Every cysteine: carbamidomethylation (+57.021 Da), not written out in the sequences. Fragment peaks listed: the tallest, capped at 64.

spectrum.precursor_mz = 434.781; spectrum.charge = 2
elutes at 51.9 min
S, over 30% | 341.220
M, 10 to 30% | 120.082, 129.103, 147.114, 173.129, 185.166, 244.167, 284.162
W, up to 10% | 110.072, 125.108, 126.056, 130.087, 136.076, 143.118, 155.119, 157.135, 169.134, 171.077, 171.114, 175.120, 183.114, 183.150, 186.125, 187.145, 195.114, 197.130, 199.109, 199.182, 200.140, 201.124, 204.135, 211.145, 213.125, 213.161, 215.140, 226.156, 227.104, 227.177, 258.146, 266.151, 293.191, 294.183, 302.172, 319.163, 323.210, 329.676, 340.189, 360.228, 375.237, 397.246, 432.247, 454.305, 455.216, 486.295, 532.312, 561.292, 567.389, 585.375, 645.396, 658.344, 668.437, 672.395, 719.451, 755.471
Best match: IVTTPIPK [0.60] / IVTTIPPK [0.35]
The order of two neighbouring residues is in doubt.
Peak annotations for the leading candidate: 147.114 y1+ | 244.167 y2+ | 454.305 y4+ | 755.471 y7+ | 213.161 b2+ | 129.103 y1-H2O+ | 130.087 y1-NH3+ | 226.156 y2-H2O+ | 397.246 b4-H2O+ | 185.166 a2+

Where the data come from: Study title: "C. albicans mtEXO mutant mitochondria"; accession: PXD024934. Taxonomy: Candida albicans. Sample conditions: material: isolated mitochondria; extract: FASP trypsin digest. For digestion, trypsin was used. The instrument in this experiment was LTQ Orbitrap Elite; ions were fragmented by HCD.